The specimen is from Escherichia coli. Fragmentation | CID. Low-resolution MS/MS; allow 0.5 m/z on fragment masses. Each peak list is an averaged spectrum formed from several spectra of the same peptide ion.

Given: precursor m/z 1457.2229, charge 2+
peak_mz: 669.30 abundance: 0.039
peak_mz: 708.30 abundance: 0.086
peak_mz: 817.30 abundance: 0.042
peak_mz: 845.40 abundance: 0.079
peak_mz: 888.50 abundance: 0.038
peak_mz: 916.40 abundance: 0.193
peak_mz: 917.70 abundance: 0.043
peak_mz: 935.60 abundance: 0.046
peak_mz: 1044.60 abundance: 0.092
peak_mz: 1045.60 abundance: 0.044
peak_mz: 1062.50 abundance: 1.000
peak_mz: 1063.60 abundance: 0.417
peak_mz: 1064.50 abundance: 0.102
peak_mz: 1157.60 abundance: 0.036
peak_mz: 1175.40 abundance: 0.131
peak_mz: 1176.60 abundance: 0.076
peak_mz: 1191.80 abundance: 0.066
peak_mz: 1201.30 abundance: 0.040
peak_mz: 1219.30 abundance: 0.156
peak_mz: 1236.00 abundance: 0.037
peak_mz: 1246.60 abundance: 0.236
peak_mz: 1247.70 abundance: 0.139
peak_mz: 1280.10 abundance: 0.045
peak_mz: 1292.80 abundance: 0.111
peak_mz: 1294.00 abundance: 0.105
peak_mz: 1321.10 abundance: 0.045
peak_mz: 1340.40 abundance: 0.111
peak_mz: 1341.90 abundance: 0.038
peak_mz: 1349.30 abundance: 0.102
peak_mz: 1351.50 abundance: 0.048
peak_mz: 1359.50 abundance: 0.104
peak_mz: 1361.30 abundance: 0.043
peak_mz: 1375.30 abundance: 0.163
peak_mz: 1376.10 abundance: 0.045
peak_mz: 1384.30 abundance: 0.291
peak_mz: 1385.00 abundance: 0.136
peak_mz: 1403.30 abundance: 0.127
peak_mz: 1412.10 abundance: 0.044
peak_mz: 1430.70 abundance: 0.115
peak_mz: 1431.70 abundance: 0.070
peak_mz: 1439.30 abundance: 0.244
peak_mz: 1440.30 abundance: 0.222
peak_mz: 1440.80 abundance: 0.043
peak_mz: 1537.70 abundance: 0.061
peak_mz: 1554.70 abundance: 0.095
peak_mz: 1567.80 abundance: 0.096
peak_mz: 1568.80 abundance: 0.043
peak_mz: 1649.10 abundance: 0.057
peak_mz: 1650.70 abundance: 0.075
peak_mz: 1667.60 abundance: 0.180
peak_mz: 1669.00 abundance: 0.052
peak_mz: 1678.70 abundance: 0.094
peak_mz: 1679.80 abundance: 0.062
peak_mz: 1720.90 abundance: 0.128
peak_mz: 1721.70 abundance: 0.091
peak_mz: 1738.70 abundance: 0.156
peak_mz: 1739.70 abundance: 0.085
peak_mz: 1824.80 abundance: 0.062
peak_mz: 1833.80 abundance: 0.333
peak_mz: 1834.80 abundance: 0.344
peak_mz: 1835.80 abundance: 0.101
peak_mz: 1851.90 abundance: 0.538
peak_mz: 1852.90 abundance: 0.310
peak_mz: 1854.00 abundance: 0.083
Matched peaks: y9 1062.50, y10 1175.40, y11 1246.60, y12 1359.50, y13 1430.70, y14 1567.80, y16 1824.80, y22²⁺ 1219.30, y23²⁺ 1292.80, b8 845.40, b14 1554.70, b15 1667.60, b16 1738.70, b17 1851.90, b23²⁺ 1280.10, y10-H2O 1157.60, y15-NH3 1678.70, b14-NH3 1537.70, b15-NH3 1650.70, b16-H2O 1720.90, b17-H2O 1833.80, a8 817.30, y9+i 1063.60, y10+i 1176.60, y11+i 1247.70, y13+i 1431.70, y14+i 1568.80, y15-NH3+i 1679.80, b16+i 1739.70, b17-H2O+i 1834.80, b17+i 1852.90
Call: EAEFPTGIMLEQHAIAIPHC[Carbamidomethyl]EAIHAK
Reliability: strong
Mods: carbamidomethylation on C20 | Formula: C129H201N35O38S2 | Calculated mass: 2912.4313 Da | Bonds covered: 11 of 25 | Protein: PTS system galactitol-specific EIIA component (gatA, P69828) | Location: 44-69 | Taxon: Escherichia coli